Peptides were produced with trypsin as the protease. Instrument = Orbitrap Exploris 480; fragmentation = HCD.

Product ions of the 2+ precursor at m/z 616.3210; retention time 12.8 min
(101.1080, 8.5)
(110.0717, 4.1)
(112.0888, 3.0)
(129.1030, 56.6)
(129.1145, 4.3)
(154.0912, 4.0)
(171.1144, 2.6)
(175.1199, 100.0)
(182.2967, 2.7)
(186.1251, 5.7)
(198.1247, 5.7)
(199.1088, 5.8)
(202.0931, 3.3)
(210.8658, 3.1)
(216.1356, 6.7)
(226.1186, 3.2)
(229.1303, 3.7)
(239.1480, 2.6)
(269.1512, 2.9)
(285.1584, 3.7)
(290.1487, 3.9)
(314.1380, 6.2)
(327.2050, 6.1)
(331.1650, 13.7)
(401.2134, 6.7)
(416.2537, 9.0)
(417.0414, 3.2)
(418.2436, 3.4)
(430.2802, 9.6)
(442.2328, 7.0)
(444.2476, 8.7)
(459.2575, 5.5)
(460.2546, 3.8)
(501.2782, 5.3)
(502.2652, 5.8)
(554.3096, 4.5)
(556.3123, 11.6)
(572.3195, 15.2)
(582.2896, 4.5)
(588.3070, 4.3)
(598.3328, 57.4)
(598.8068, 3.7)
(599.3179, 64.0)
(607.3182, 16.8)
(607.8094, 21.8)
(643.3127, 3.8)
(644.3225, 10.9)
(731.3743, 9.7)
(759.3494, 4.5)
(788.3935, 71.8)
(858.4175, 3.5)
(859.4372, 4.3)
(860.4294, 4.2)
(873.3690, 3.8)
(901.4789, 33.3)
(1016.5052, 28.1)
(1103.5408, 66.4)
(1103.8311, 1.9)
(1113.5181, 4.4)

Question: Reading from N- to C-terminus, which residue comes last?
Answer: R, that is, arginine.

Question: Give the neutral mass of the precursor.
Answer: (m/z − 1.00728) × 2 = 1230.627 Da.

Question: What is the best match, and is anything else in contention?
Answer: KSDIGDGEALAR, 99%

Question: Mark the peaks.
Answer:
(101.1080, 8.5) [a1+]
(110.0717, 4.1) [?]
(112.0888, 3.0) [imm R-NH3]
(129.1030, 56.6) [?]
(129.1145, 4.3) [imm R]
(154.0912, 4.0) [?]
(171.1144, 2.6) [internal-IG]
(175.1199, 100.0) [y1+]
(182.2967, 2.7) [?]
(186.1251, 5.7) [?]
(198.1247, 5.7) [b2-H2O+]
(199.1088, 5.8) [b2-NH3+]
(202.0931, 3.3) [?]
(210.8658, 3.1) [?]
(216.1356, 6.7) [b2+]
(226.1186, 3.2) [?]
(229.1303, 3.7) [y2-NH3+]
(239.1480, 2.6) [?]
(269.1512, 2.9) [?]
(285.1584, 3.7) [?]
(290.1487, 3.9) [?]
(314.1380, 6.2) [b3-NH3+]
(327.2050, 6.1) [?]
(331.1650, 13.7) [b3+]
(401.2134, 6.7) [?]
(416.2537, 9.0) [a4+]
(417.0414, 3.2) [?]
(418.2436, 3.4) [?]
(430.2802, 9.6) [y4+]
(442.2328, 7.0) [?]
(444.2476, 8.7) [b4+]
(459.2575, 5.5) [?]
(460.2546, 3.8) [?]
(501.2782, 5.3) [?]
(502.2652, 5.8) [?]
(554.3096, 4.5) [?]
(556.3123, 11.6) [?]
(572.3195, 15.2) [?]
(582.2896, 4.5) [?]
(588.3070, 4.3) [?]
(598.3328, 57.4) [y6-H2O+]
(598.8068, 3.7) [?]
(599.3179, 64.0) [y6-NH3+]
(607.3182, 16.8) [precursor-H2O++]
(607.8094, 21.8) [precursor-NH3++]
(643.3127, 3.8) [?]
(644.3225, 10.9) [?]
(731.3743, 9.7) [y7+]
(759.3494, 4.5) [?]
(788.3935, 71.8) [y8+]
(858.4175, 3.5) [?]
(859.4372, 4.3) [?]
(860.4294, 4.2) [?]
(873.3690, 3.8) [?]
(901.4789, 33.3) [y9+]
(1016.5052, 28.1) [y10+]
(1103.5408, 66.4) [y11+]
(1103.8311, 1.9) [?]
(1113.5181, 4.4) [?]

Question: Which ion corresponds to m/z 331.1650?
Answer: The ion observed at m/z 331.1650 is b3+. It represents the first 3 residues (KSD), charge 1+.

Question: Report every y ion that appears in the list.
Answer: y1, y4, y7, y8, y9, y10 and y11.